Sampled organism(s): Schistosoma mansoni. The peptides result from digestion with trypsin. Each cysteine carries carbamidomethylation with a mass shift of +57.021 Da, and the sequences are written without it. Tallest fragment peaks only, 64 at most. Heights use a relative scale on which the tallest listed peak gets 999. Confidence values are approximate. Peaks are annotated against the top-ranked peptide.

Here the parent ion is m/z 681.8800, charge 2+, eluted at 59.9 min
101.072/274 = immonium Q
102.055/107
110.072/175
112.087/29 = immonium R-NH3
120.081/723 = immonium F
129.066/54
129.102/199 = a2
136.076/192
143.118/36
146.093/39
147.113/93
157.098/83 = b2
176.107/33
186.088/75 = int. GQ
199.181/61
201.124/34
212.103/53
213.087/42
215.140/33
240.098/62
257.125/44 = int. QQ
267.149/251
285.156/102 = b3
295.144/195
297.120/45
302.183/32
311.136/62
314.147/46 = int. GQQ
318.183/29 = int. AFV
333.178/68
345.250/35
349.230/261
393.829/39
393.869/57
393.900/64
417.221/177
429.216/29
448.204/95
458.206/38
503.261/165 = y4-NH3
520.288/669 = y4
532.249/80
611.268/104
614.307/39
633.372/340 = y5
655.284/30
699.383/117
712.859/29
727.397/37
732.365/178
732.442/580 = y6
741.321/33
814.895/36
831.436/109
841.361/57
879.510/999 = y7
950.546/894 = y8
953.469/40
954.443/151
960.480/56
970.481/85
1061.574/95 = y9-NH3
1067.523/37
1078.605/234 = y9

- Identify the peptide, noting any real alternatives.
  {"VGQQAFVIPFTR": "99%"}